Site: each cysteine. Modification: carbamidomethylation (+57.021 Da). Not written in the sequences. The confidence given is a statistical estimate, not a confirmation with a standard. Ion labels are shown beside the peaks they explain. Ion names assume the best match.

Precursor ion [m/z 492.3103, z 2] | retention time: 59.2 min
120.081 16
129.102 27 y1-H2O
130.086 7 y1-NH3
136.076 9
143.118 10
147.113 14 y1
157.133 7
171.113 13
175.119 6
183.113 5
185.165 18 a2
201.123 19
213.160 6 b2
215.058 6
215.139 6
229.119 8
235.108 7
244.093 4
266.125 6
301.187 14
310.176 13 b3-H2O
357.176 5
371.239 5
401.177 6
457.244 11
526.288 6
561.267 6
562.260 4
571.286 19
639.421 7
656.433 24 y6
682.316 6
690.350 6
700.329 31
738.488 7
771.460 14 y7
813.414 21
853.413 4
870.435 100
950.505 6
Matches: {"VLDPSIIVK": "90%"}
Modified residues: none | Formula: C46H82N10O13 | Theoretical neutral mass: 982.6063 Da | Share of listed intensity explained: 24% | Residues whose order the peaks leave open: V1-L2, P4-V8

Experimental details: The digesting enzyme was trypsin. The experiment used Orbitrap Exploris 480 as its mass spectrometer.